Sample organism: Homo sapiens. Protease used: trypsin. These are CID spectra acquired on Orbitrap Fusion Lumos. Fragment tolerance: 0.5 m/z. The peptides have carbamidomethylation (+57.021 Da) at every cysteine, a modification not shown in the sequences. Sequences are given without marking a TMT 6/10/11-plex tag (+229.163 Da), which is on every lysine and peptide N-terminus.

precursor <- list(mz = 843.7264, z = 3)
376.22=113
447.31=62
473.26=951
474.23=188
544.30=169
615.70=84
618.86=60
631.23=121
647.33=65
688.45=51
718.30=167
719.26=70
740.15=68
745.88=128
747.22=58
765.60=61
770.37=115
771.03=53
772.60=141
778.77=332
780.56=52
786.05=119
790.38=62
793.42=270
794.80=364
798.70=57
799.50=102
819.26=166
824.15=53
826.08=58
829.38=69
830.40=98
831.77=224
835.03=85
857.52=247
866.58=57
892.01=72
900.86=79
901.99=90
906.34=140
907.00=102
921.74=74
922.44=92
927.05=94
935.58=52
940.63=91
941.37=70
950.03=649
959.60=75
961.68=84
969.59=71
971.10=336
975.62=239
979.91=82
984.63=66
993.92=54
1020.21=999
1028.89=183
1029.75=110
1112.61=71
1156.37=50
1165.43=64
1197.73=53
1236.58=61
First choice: VEQALS[Phospho]EVAS[Phospho]S[Phospho]LQSSAPK
Probability: 0.90
Formula: C93[13C]8H174N23[15N]2O43P3; Monoisotopic mass: 2528.1619 Da; Error: -1.8 ppm; Share of listed intensity explained: 43%; Backbone bonds with an ion: 9 of 17; Neutral mass: 2528.157 Da
Matched peaks: 376.22 (y1 +K); 473.26 (y2 +P); 544.30 (y3 +A); 631.23 (y4 +S); 718.30 (y5 +S); 959.60 (y7 +LQ); 647.33 (y9^2 +S[Phospho]S[Phospho]); 770.37 (b5); 1165.43 (b8 +S[Phospho]EV); 1236.58 (b9 +A); 618.86 (b9^2); 786.05 (b11^2 +S[Phospho]S[Phospho]); 906.34 (b13^2 +LQ); 950.03 (b14^2 +S); 829.38 (y6-NH3); 793.42 (b12-H3PO4^2); 857.52 (b13-H3PO4^2); 900.86 (b14-H3PO4^2); 979.91 (b16-H3PO4^2); 1028.89 (b16^2 or b17-H3PO4^2); 474.23 (y2 M+1); 719.26 (y5 M+1)